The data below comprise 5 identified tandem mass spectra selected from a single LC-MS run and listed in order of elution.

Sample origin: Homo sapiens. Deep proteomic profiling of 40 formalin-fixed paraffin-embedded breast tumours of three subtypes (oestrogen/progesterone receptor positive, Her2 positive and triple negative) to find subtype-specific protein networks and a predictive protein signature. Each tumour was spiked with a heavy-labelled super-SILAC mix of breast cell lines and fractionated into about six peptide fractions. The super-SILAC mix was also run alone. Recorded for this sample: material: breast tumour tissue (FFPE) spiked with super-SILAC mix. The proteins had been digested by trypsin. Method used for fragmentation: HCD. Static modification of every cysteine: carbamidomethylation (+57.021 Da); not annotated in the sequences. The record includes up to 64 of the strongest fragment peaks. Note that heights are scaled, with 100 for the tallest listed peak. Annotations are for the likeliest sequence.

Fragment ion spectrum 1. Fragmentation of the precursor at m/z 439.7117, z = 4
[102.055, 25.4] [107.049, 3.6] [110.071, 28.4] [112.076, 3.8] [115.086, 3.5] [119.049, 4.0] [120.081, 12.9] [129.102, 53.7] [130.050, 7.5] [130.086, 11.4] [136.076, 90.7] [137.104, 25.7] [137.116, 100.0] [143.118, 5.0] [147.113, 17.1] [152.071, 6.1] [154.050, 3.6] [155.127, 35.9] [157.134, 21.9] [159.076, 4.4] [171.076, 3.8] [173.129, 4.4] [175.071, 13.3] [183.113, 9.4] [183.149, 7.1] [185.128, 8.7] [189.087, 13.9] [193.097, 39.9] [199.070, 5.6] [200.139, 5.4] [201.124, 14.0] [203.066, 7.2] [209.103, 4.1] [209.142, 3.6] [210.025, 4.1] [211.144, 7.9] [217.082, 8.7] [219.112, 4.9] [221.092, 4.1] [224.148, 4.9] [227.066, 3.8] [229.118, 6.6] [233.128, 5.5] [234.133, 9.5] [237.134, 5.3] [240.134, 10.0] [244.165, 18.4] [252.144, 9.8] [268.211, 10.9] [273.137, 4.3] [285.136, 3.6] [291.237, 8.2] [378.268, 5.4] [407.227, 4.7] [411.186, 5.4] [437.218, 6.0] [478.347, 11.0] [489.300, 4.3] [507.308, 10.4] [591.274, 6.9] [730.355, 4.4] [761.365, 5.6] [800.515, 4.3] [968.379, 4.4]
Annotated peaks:
- y(1), 147.113
- y(2), 244.165
- y(3), 407.227
- y(6), 730.355
- b(2), 221.092
- y(1)-H2O, 129.102
- y(1)-NH3, 130.086
- a(2), 193.097
- Imm-E, 102.055
- Imm-H, 110.071
- Imm-Y, 136.076
Peptide: GYEKKPYCN(+0.98)AHYPK
Confidence in the match: high
Alternative assignments: none close

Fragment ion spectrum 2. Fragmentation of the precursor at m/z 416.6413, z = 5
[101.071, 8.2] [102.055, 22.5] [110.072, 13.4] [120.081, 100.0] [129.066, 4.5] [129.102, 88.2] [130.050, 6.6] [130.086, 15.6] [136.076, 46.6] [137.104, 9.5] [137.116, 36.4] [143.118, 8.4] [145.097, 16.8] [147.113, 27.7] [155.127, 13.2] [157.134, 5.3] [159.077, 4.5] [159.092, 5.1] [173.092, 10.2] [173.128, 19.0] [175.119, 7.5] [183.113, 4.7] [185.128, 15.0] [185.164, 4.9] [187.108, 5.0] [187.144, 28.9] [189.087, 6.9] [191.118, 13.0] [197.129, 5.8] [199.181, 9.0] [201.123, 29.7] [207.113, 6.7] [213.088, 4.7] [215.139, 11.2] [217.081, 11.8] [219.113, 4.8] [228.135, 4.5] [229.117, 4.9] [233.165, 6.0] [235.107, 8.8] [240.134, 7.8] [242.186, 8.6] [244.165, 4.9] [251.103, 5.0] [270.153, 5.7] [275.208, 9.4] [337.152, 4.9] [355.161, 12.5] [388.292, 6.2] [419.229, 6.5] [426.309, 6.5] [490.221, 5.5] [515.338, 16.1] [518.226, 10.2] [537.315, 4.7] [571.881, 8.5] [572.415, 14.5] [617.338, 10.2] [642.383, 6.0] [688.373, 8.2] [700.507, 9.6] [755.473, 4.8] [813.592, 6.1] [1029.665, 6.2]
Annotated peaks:
- y(1), 147.113
- y(2), 275.208
- y(3), 388.292
- y(5), 572.415
- y(6), 700.507
- y(7), 813.592
- y(9), 1029.665
- y(9)++, 515.338
- y(10)++, 571.881
- y(1)-H2O, 129.102
- y(1)-NH3, 130.086
- b(2)-NH3, 240.134
- b(2)-H2O++, 120.081
- b(3)-NH3, 355.161
- b(4)-NH3, 518.226
- a(1), 101.071
- int(IKAL), 426.309
- Imm-E, 102.055
- Imm-Y, 136.076
Peptide: QKDYETATLSEIKALLKK
Confidence in the match: high
Alternative assignments: none close

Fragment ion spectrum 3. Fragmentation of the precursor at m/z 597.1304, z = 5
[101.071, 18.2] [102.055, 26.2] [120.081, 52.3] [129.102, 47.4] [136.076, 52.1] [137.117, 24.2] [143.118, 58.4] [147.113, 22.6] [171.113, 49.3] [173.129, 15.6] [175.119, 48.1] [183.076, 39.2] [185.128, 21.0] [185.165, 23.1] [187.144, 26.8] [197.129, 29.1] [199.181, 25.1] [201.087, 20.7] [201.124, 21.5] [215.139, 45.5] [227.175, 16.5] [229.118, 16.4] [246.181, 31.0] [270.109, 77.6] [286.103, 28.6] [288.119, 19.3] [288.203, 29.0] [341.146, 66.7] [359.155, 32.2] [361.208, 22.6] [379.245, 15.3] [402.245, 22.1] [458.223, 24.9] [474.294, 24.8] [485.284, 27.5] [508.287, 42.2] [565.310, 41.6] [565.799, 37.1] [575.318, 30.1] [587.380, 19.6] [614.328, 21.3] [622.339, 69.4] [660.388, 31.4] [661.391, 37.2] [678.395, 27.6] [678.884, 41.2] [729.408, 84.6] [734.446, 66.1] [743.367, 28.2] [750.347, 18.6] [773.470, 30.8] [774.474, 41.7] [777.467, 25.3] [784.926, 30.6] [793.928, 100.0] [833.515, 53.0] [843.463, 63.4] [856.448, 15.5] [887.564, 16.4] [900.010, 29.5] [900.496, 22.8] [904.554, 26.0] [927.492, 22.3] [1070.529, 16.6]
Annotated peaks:
- y(1), 175.119
- y(6)++, 379.245
- y(8)++, 508.287
- y(9)++, 565.799
- y(10)++, 622.339
- y(11)++, 678.884
- y(12)++, 729.408
- y(13)++, 793.928
- y(14)++, 843.463
- y(15)++, 900.010
- b(2), 171.113
- b(11), 1070.529
- y(13)-H2O++, 784.926
- a(2), 143.118
- int(AES-H2O), 270.109
- int(AES), 288.119
- Imm-Q, 101.071
- Imm-E, 102.055
Peptide: VAESCKPGAGLLLVETLLDEEKRVAQR
Confidence in the match: high
Alternative assignments: none close

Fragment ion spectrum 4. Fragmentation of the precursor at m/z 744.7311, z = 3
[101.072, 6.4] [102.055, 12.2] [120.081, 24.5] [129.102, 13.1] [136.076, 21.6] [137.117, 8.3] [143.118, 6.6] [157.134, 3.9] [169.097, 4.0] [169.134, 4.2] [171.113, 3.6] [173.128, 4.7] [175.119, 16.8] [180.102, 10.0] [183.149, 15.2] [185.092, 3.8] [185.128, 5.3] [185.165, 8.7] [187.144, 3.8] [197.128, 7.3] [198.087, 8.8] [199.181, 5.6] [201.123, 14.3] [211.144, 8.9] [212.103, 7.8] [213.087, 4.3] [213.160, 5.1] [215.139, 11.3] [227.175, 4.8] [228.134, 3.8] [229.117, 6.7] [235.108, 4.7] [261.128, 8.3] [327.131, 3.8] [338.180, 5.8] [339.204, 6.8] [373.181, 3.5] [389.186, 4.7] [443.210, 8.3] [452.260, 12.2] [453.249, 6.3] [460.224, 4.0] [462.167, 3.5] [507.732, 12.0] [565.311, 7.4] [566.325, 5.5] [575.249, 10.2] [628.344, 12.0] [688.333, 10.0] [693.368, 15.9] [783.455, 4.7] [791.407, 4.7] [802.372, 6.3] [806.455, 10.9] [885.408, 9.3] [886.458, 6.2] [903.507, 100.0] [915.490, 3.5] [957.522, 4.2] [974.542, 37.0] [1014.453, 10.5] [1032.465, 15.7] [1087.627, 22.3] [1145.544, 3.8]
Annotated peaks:
- y(1), 175.119
- y(2), 338.180
- y(4), 565.311
- y(5), 693.368
- y(6), 806.455
- y(7), 903.507
- y(7)++, 452.260
- y(8), 974.542
- y(9), 1087.627
- b(2), 261.128
- b(3), 389.186
- b(4), 460.224
- b(5), 575.249
- b(6), 688.333
- b(8), 802.372
- b(10), 1032.465
- b(11), 1145.544
- y(8)-NH3, 957.522
- b(2)-CH4SO, 197.128
- b(9)-H2O, 885.408
- b(10)-H2O, 1014.453
- int(LG-CO), 143.118
- int(LA-CO), 157.134
- int(AP), 169.097
- int(LG), 171.113
- int(PL-CO), 183.149
- int(LA), 185.128
- int(IL-CO), 199.181
- int(DL-CO), 201.123
- int(PL), 211.144
- int(IL), 227.175
- int(NI), 228.134
- int(DL), 229.117
- int(PLQ), 339.204
- int(PLQN), 453.249
- int(M(+15.99)QAD), 462.167
- Imm-Q, 101.072
- Imm-E, 102.055
- Imm-Y, 136.076
Peptide: LM(+15.99)QADLGGTEILAPLQNIYR
Confidence in the match: very high
Alternative assignments: none close

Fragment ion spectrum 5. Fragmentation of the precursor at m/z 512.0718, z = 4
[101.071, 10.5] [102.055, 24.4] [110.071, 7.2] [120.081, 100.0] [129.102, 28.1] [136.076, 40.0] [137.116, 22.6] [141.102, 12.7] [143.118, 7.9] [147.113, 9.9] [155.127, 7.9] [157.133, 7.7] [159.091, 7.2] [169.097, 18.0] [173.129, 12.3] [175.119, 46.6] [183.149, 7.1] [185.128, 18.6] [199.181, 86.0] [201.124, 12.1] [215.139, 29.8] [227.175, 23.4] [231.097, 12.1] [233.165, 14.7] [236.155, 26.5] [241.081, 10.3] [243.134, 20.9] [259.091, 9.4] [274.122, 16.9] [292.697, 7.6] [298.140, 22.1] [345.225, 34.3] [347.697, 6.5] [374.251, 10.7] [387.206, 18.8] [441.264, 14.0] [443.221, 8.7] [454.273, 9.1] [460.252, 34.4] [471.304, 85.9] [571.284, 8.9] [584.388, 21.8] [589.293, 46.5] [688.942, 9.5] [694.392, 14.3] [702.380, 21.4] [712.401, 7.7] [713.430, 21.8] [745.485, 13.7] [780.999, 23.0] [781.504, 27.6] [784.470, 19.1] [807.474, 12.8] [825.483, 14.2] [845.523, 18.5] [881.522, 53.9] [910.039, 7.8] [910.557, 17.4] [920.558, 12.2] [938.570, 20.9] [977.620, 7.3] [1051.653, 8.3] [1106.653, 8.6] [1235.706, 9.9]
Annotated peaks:
- y(1), 175.119
- y(3), 374.251
- y(4), 471.304
- y(4)++, 236.155
- y(5), 584.388
- y(5)++, 292.697
- y(6), 713.430
- y(7), 784.470
- y(8), 881.522
- y(8)++, 441.264
- y(12)++, 688.942
- y(13)++, 745.485
- y(14)++, 780.999
- y(15)++, 845.523
- y(16)++, 910.039
- b(2), 227.175
- b(8), 938.570
- b(9), 1051.653
- y(4)-NH3, 454.273
- b(8)-H2O, 920.558
- a(2), 199.181
- int(PA-CO), 141.102
- int(AL-CO), 157.133
- int(PA), 169.097
- int(AL), 185.128
- int(LE-CO), 215.139
- int(EE-CO), 231.097
- int(EE-H2O), 241.081
- int(LE), 243.134
- int(EE), 259.091
- int(PAE), 298.140
- Imm-E, 102.055
- y(14)++ 13C, 781.504
Peptide: LLEEALLRLLPAELPAKR
Confidence in the match: very high
Alternative assignments: none close